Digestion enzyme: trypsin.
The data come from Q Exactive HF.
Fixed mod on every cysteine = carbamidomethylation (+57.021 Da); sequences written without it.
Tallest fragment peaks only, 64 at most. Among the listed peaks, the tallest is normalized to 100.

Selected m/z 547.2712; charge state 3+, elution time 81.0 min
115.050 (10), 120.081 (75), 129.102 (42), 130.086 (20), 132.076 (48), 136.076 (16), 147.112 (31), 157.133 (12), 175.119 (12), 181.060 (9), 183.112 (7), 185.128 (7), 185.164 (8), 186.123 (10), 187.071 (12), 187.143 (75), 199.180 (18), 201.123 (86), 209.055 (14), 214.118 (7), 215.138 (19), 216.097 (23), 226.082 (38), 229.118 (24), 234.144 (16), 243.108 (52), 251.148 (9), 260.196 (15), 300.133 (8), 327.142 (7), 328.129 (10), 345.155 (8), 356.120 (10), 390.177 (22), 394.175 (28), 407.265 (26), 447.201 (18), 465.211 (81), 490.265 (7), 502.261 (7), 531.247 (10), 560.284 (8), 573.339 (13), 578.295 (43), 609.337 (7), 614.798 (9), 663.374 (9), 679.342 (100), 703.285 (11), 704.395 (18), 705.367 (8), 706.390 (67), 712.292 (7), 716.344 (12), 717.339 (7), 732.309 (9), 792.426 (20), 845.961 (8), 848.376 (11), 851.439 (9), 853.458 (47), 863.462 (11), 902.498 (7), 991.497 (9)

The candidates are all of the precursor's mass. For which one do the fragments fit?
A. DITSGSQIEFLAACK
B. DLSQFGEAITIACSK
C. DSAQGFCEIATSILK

Final answer: B, DLSQFGEAITIACSK.

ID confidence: high
Assigned peaks:
imm. F: 120.081
y_1-18: 129.102
y_1-17: 130.086
y_1: 147.112
internal AI-28: 157.133
internal AI: 185.128
internal GE: 187.071
internal IT-28: 187.143
a_2: 201.123
internal IT: 215.138
internal SQ: 216.097
b_2: 229.118
y_2: 234.144
internal IAC: 345.155
y_3: 394.175
y_4-18: 447.201
y_4: 465.211
y_5-18: 560.284
y_5: 578.295
y_6: 679.342
y_7: 792.426
b_8: 848.376
y_8: 863.462